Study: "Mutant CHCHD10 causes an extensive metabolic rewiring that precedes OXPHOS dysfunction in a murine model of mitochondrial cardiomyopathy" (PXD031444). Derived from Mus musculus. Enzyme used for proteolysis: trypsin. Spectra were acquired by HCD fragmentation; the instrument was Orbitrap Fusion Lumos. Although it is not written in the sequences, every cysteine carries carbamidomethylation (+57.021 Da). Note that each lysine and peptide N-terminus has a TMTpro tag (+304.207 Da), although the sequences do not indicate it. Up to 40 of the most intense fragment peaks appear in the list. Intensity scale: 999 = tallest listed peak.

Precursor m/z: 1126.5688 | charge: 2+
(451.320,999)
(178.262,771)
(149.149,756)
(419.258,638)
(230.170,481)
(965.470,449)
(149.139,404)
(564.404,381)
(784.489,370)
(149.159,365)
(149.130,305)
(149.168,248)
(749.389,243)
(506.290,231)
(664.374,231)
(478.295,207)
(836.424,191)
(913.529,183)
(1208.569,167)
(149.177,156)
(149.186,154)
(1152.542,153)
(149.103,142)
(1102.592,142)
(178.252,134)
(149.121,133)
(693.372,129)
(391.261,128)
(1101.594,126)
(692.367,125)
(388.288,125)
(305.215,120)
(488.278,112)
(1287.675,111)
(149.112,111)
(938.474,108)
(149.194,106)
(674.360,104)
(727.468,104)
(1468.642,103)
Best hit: NSWGSEWGMEGYIK
Confidence in the match: 0.99
Mods: only the fixed ones
Monoisotopic mass: 2251.1229 Da
Precursor error: +0.1 ppm
Matched intensity: 53%
Bonds covered: 13 of 13
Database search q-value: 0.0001
Protein match: Procathepsin L (Ctsl, P06797)
Location: 300-313
Order not fixed by the main ion series: none
Peak assignments:
(451.320,999) <y1>
(178.262,771) <n/a>
(149.149,756) <n/a>
(419.258,638) <b1>
(230.170,481) <n/a>
(965.470,449) <b6>
(149.139,404) <n/a>
(564.404,381) <y2>
(784.489,370) <y4>
(149.159,365) <n/a>
(149.130,305) <n/a>
(149.168,248) <n/a>
(749.389,243) <b4>
(506.290,231) <b2>
(664.374,231) <a3>
(478.295,207) <a2>
(836.424,191) <b5>
(913.529,183) <y5>
(1208.569,167) <b8>
(149.177,156) <n/a>
(149.186,154) <n/a>
(1152.542,153) <n/a>
(149.103,142) <n/a>
(1102.592,142) <y7 isotope>
(178.252,134) <n/a>
(149.121,133) <n/a>
(693.372,129) <n/a>
(391.261,128) <a1>
(1101.594,126) <y7>
(692.367,125) <b3>
(388.288,125) <n/a>
(305.215,120) <whole tag>
(488.278,112) <b2-H2O>
(1287.675,111) <y8>
(149.112,111) <n/a>
(938.474,108) <n/a>
(149.194,106) <n/a>
(674.360,104) <b3-H2O>
(727.468,104) <y3>
(1468.642,103) <b10>